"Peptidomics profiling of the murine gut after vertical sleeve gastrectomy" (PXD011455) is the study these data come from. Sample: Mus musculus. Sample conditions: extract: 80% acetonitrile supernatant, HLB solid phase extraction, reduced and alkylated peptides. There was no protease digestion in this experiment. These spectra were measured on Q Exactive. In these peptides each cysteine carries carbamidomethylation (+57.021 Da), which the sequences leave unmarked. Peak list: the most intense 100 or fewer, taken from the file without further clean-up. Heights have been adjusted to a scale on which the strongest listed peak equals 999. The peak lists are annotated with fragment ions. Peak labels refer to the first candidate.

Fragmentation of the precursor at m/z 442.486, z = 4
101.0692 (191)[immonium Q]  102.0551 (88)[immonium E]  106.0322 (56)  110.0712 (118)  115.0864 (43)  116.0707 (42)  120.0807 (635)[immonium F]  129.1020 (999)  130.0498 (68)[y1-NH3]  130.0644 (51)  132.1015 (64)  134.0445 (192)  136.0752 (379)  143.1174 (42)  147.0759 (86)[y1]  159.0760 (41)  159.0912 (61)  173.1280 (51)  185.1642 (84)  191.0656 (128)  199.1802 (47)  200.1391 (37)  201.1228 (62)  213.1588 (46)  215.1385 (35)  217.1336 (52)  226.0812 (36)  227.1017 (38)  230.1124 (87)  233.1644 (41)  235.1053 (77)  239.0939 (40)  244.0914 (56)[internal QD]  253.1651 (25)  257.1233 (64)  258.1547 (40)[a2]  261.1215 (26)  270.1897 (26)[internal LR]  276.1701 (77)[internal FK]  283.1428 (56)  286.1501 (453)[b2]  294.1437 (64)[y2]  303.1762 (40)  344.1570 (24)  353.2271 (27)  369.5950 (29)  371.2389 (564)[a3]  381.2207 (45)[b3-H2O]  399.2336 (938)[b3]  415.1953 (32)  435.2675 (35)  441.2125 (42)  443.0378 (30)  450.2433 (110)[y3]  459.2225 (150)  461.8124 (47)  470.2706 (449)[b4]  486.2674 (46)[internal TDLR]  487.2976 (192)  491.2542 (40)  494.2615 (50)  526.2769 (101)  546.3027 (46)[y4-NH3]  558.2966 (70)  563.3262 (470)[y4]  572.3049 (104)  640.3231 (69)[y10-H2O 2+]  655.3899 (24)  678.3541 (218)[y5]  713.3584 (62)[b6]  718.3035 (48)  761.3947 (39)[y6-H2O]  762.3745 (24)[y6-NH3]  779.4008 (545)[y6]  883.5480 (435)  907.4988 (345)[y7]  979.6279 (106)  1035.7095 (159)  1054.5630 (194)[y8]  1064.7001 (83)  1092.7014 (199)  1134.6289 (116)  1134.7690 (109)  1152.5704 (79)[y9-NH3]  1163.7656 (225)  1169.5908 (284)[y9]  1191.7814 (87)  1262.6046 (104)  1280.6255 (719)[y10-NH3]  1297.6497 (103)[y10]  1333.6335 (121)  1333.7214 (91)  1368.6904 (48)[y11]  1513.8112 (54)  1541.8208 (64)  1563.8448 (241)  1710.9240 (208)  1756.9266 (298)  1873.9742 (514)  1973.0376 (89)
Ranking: {"REIAQDFKTDLRFQ": "99%"}
Modified residues: none; Theoretical neutral mass: 1765.9111 Da; Bond coverage: 12 of 13; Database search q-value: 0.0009; Neutral mass: 1765.915 Da; Order not fixed by the main ion series: R1-E2